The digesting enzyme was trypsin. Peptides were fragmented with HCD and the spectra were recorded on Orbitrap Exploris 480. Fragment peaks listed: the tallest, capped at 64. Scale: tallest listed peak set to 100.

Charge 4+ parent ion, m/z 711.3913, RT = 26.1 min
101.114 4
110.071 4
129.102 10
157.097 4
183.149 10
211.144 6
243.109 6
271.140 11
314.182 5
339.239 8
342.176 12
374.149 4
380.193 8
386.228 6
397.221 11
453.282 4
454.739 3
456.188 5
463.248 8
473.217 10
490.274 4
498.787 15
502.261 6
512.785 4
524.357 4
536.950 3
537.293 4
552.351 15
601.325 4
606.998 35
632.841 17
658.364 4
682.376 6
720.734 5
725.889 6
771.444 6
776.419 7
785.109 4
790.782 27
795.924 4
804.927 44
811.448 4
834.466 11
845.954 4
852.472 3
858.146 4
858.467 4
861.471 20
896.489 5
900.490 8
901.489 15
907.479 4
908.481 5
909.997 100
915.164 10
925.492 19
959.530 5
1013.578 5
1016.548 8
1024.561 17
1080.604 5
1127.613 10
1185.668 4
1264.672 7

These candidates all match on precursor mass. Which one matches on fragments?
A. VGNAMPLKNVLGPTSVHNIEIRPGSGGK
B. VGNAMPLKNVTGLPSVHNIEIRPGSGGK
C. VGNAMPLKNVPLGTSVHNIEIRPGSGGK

C, i.e. VGNAMPLKNVPLGTSVHNIEIRPGSGGK.

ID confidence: 99%
Explained peaks: {"909.997": "y18++", "804.927": "y16++", "606.998": "y18+++", "790.782": "y23+++", "861.471": "y17++", "925.492": "b9", "1024.561": "b10", "632.841": "y12++", "552.351": "internal PLKNV", "901.489": "y18-NH3++", "342.176": "b4", "834.466": "y24+++", "397.221": "b8-H2O++", "271.140": "b3", "129.102": "a2", "1127.613": "y11", "915.164": "y27+++", "473.217": "b5", "183.149": "internal PL-CO", "1016.548": "y20++", "900.490": "y9", "339.239": "internal PLK", "463.248": "b9++", "1264.672": "y12", "776.419": "y15++", "502.261": "y6", "725.889": "y14++", "243.109": "internal GNA", "211.144": "internal PL", "771.444": "y8", "386.228": "y8++", "682.376": "y13++", "456.188": "b5-NH3", "1013.578": "y10", "720.734": "y21+++", "959.530": "y19++", "314.182": "a4", "1080.604": "y21++", "157.097": "b2", "1185.668": "y23++", "453.282": "internal PLKN", "374.149": "internal GNAM", "110.071": "Imm-H", "811.448": "b8", "512.785": "b10++", "858.467": "b17++", "795.924": "y16-H2O++", "858.146": "y25+++", "907.479": "b9-H2O", "658.364": "y7", "536.950": "y16+++", "852.472": "y17-H2O++", "454.739": "b9-NH3++"}